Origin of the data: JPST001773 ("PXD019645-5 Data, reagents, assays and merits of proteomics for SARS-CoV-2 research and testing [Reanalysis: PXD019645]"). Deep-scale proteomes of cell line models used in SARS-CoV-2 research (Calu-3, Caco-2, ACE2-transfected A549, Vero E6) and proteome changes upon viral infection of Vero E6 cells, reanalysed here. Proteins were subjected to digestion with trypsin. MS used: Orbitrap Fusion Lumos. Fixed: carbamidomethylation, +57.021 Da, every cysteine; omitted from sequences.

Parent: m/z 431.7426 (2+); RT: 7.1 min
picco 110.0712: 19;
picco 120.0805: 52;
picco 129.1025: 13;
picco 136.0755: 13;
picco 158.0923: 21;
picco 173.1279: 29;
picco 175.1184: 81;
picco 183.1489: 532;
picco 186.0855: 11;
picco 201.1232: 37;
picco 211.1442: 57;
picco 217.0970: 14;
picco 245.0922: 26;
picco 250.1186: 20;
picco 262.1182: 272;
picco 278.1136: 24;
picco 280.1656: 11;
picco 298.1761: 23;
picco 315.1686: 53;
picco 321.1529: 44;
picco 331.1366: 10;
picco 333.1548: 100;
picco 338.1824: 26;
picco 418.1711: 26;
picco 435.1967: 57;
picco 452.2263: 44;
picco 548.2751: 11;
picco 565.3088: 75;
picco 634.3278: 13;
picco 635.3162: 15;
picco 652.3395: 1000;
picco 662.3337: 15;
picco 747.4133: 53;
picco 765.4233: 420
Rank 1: PISINYR
Assignment confidence: high
Modifications: none; Theoretical neutral mass: 861.4709 Da; Share of listed intensity explained: 82%; Cleavages seen: 6 of 6; Order not shown by the fragments: none
Fragment ions: 652.3395 (y5) | 183.1489 (a2) | 765.4233 (y6) | 175.1184 (y1) | 565.3088 (y4) | 211.1442 (b2) | 435.1967 (y3-NH3) | 747.4133 (y6-H2O) | 315.1686 (int(SIN)) | 321.1529 (y2-NH3) | 452.2263 (y3) | 201.1232 (int(IS)) | 173.1279 (int(IS-CO)) | 338.1824 (y2) | 278.1136 (int(NY)) | 298.1761 (b3) | 158.0923 (y1-NH3) | 250.1186 (int(NY-CO)) | 635.3162 (y5-NH3) | 634.3278 (y5-H2O) | 136.0755 (imm. Y) | 280.1656 (b3-H2O)